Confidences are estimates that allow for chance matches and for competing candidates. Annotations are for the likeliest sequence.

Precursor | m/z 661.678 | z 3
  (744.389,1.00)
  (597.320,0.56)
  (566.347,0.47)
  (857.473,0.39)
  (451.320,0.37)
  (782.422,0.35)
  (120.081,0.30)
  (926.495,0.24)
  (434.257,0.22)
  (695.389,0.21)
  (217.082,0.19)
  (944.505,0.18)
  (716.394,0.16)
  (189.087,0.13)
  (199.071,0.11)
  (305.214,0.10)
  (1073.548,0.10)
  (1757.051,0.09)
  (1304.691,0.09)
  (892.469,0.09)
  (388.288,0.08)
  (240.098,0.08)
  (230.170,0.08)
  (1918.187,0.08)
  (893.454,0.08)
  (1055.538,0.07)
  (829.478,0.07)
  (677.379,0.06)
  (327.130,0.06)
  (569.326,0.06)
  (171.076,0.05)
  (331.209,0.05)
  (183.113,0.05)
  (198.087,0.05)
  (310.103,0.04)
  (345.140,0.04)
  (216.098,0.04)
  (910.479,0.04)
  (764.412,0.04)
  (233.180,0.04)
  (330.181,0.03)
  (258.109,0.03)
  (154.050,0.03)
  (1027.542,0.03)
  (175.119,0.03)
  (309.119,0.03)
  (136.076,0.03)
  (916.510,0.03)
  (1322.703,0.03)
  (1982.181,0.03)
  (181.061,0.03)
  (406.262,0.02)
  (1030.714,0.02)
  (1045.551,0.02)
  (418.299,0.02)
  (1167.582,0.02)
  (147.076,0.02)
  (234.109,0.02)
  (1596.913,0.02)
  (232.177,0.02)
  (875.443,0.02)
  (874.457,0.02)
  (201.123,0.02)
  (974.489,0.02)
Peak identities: [(451.320, "y1"), (566.347, "y2"), (695.389, "y3"), (782.422, "y4"), (910.479, "y5"), (434.257, "b1"), (597.320, "b2"), (744.389, "b3"), (857.473, "b4"), (944.505, "b5"), (1073.548, "b6"), (677.379, "y3-H2O"), (764.412, "y4-H2O"), (892.469, "y5-H2O"), (893.454, "y5-NH3"), (926.495, "b5-H2O"), (1055.538, "b6-H2O"), (406.262, "a1"), (569.326, "a2"), (716.394, "a3"), (829.478, "a4"), (916.510, "a5"), (1045.551, "a6"), (183.113, "int(LS-H2O)"), (189.087, "int(SE-CO)"), (198.087, "int(QS-H2O)"), (199.071, "int(SE-H2O)"), (201.123, "int(LS)"), (216.098, "int(QS)"), (217.082, "int(SE)"), (240.098, "int(EQ-H2O)"), (258.109, "int(EQ)"), (327.130, "int(SEQ-H2O)"), (345.140, "int(SEQ)"), (120.081, "imm(F)"), (136.076, "imm(Y)"), (305.214, "whole tag")]
Candidate: [+304.2071]-EYFLSEQSEDK[+304.2071] (0.99)
Molecular formula: C76[13C]14H137N15[15N]4O30
Intensity explained: 85%
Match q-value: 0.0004
From protein: Kelch-like protein 41 (KLHL41, A0A9F2N2A7)
Protein positions: 60-70
Protein's organism: Python bivittatus
Observed mass: 1982.012 Da
Order not shown by the fragments: none

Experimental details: The sample material stems from Python bivittatus. Sample conditions: material: heart ventricle tissue; mixed: pooled feeding timepoints (TMT multiplex). The peptides come from proteins digested with trypsin. What were the spectra measured on? Q Exactive HF-X. Peaks come from MaxQuant's processed lists, in which most multiply charged fragments are given as 1+.